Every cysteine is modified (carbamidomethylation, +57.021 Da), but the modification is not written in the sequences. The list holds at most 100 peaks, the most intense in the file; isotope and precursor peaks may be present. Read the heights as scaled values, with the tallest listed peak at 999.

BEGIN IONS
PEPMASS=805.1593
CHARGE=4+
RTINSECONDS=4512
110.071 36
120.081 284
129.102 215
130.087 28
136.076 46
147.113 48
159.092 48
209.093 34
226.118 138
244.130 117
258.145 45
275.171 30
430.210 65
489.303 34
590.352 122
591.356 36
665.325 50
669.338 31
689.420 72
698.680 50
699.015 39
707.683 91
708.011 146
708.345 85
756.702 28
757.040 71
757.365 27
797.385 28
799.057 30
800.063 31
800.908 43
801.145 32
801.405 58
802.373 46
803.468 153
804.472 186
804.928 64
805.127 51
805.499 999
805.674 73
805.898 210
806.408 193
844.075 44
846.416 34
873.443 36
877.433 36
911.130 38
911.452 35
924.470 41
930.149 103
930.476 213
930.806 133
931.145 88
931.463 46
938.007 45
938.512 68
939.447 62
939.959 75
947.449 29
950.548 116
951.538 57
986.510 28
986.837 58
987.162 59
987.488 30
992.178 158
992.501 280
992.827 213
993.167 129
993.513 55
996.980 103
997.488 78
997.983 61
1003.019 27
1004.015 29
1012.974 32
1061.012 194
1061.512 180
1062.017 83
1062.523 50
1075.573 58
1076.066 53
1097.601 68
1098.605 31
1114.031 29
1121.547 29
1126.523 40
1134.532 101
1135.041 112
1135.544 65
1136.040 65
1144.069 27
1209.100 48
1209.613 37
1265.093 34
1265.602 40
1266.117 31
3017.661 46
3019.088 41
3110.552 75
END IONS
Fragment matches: 147.113 [y1 +K] | 275.171 [y2 +Q] | 489.303 [y4 +TL] | 590.352 [y5 +T] | 689.420 [y6 +V] | 803.468 [y7 +N] | 950.548 [y8 +F] | 1097.601 [y9 +F] | 938.007 [y16^2] | 1075.573 [y18^2 +FQ] | 873.443 [y22^3] | 911.130 [y23^3 +L] | 930.149 [y24^3 +G] | 992.178 [y25^3 +W] | 244.130 [b2 +DK] | 430.210 [b3 +W] | 802.373 [b7] | 947.449 [b16^2] | 996.980 [b17^2 +V] | 1061.012 [b18^2 +Q] | 707.683 [b18^3] | 1134.532 [b19^2 +F] | 756.702 [b19^3] | 1265.093 [b21^2 +FN] | 129.102 [y1-H2O] | 130.087 [y1-NH3] | 258.145 [y2-NH3] | 226.118 [b2-H2O] | 669.338 [b6-H2O] | 800.908 [p-NH3^4] | 110.071 [immonium H] | 120.081 [immonium F] | 159.092 [immonium W] | 591.356 [y5+i] | 757.040 [b19^3+i] | 930.476 [y24^3+i] | 930.806 [y24^3+2i] | 931.145 [y24^3+3i] | 938.512 [y16^2+i] | 997.488 [b17^2+i] | 997.983 [b17^2+2i] | 1061.512 [b18^2+i] | 1062.017 [b18^2+2i] | 1062.523 [b18^2+3i] | 1076.066 [y18^2+i] | 1098.605 [y9+i] | 1135.041 [b19^2+i] | 1135.544 [b19^2+2i] | 1136.040 [b19^2+3i] | 1265.602 [b21^2+i]
Candidate sequences:
#1 DKWGLSDEHFQPRPEAVQFFNVTTLQK: near certain, 99%
Modifications: none
Molecular formula: C147H217N39O43
Monoisotopic mass: 3216.5992 Da
Matched intensity: 50%
Bond coverage: 17 of 26
From protein: Cartilage-associated protein (Crtap, Q9CYD3)
Protein positions: 342-368
Taxon: Mus musculus
Order taken from the database: D1-K2, S6-D7, E8-H9, F10-Q11, P12-A16, T24-L25

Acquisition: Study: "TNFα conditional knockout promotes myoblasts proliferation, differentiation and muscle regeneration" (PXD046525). Sample: Mus musculus. The sample: material: primary myoblasts; genotype: floxed control (Tnf flox); time: 2 days differentiation; extract: cytoplasmic protein fraction. Enzyme: trypsin. Tandem mass spectra were obtained on Orbitrap Exploris 480 by means of HCD fragmentation.